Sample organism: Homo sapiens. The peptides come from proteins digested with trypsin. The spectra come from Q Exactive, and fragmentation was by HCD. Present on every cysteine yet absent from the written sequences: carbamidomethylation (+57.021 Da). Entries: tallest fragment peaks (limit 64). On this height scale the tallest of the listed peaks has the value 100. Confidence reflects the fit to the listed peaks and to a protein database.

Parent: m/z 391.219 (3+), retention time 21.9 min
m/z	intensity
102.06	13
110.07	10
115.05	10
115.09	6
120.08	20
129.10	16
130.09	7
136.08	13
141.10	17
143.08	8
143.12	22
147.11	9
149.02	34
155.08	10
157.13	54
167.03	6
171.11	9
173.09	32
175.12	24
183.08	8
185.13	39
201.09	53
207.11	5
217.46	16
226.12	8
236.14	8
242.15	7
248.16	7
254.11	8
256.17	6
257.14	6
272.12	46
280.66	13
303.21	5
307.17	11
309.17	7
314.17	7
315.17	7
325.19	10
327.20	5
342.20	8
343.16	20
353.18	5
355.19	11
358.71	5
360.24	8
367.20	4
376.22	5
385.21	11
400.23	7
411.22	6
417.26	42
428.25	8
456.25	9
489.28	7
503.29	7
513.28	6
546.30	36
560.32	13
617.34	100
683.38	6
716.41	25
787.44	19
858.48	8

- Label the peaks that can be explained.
  102.06 -> imm(E); 115.09 -> internal AA-CO; 143.08 -> internal AA; 143.12 -> internal AV-CO; 157.13 -> a2; 171.11 -> internal AV; 173.09 -> internal AE-CO; 175.12 -> y1; 183.08 -> internal AE-H2O; 185.13 -> b2; 201.09 -> internal AE; 242.15 -> internal AAV; 254.11 -> internal AEA-H2O; 272.12 -> internal AEA; 309.17 -> y4 2+; 314.17 -> b3; 343.16 -> internal AEAA; 358.71 -> y5 2+; 367.20 -> b4-H2O; 385.21 -> b4; 400.23 -> y2-NH3; 417.26 -> y2; 428.25 -> a5; 456.25 -> b5; 546.30 -> y3; 617.34 -> y4; 716.41 -> y5; 787.44 -> y6; 858.48 -> y7

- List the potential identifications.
  LAEAAVAEK(gg)R
How sure: confident

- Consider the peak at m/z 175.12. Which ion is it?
  m/z 175.12 = y1; the last residue (R), charge 1+.

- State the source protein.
  Integrator complex subunit 1 (INTS1, Q8N201), residues 92 to 101.

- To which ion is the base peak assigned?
  The peak at m/z 617.34 belongs to y4, i.e. the last 4 residues (AEKR), charge 1+.